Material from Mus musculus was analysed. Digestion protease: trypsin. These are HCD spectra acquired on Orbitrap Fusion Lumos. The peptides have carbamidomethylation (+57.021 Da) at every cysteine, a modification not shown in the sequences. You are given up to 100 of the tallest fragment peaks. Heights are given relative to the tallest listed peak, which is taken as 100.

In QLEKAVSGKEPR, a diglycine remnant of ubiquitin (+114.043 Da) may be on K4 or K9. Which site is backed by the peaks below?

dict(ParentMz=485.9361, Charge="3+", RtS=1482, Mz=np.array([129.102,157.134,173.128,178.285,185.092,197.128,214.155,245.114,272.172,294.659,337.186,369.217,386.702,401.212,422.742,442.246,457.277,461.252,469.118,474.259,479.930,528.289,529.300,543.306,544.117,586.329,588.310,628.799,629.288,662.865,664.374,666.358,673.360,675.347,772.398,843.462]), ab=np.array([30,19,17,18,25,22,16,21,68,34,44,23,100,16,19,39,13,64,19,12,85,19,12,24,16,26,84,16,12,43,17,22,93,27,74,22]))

Position of the modification: K4. Written out: QLEK(gg)AVSGKEPR. Ion(s) y6++ at 337.186, y5 at 586.329 and y6 at 673.360: match for K4, no match for K9.

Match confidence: high, 99%
Fragment matches: 272.172: y2, 401.212: y3, 529.300: y4, 586.329: y5, 673.360: y6, 337.186: y6++, 843.462: y8, 543.306: y9++, 664.374: y11++, 528.289: b9++, 666.358: b5-H2O, 214.155: a2, 479.930: parent-H2O+++